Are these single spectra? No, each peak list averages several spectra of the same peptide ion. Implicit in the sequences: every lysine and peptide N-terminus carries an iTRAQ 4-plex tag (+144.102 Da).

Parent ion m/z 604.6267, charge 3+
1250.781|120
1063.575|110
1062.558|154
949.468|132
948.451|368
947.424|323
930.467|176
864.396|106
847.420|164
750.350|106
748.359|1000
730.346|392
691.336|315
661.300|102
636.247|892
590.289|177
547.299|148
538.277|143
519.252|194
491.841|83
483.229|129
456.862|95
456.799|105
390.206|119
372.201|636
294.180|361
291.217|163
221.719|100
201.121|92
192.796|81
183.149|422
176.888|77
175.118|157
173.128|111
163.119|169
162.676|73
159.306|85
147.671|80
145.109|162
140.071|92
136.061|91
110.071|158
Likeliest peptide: ASS(+79.97)PSPLTVGTAESQR (confidence 0.75); AS(+79.97)SPSPLTVGTAESQR (confidence 0.20)
Protein match: mRNA-decapping enzyme 1A (Dcp1a, Q91YD3) | Residues: 541-556 | Species: Mus musculus
Explained peaks, assuming the first: 145.109 (cleaved tag), 173.128 (internal-TV-CO), 175.118 (y_1), 201.121 (internal-TV), 372.201 (b_3-H3PO4), 390.206 (y_3), 519.252 (y_4), 590.289 (y_5), 636.247 (b_5-H2O), 691.336 (y_6), 730.346 (y_7-H2O), 748.359 (y_7), 847.420 (y_8), 864.396 (b_7), 930.467 (y_9-H2O), 947.424 (b_8-H2O)

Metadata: Organism: Mus musculus. The technique used to fragment the peptides was HCD.